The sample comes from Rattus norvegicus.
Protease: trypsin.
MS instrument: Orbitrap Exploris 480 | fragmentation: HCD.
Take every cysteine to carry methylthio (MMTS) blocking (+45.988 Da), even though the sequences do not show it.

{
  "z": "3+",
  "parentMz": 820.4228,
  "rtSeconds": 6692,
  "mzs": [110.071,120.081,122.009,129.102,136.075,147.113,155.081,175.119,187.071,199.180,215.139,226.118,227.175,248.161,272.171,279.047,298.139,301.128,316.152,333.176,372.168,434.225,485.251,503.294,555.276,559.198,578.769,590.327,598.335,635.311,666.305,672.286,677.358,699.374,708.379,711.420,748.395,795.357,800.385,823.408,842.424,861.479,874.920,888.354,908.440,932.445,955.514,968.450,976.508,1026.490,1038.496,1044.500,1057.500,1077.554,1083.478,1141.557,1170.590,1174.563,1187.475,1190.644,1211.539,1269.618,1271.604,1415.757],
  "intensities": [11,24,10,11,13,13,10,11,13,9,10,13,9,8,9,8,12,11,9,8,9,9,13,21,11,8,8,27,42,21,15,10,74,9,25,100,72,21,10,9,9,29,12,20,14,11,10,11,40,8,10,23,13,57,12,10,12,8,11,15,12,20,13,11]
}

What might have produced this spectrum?
YHALLIPSCPGALTDLASSGSLAR, probability 99%

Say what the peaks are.
110.071: immonium H | 136.075: immonium Y | 155.081: internal PG | 175.119: y1 | 199.180: internal LL-CO | 215.139: internal LT | 226.118: internal PGA | 227.175: internal LL | 301.128: b2 | 372.168: b3 | 485.251: b4 | 503.294: y5 | 555.276: internal PGALTD | 559.198: internal PSCPGA | 590.327: y6 | 598.335: b5 | 635.311: b12++ | 677.358: y7 | 699.374: y15-H2O++ | 708.379: y15++ | 711.420: b6 | 748.395: y8 | 861.479: y9 | 874.920: y18++ | 976.508: y10 | 1026.490: b9-H2O | 1044.500: b9 | 1077.554: y11 | 1141.557: b10 | 1190.644: y12 | 1269.618: b12 | 1415.757: y15

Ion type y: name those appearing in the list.
y1, y5, y6, y7, y8, y9, y10, y11, y12, y15 and y18.

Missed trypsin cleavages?
Zero.

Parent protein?
Glutamine amidotransferase-like class 1 domain-containing protein 1 (Gatd1, M0R4Z8), residues 150 to 173.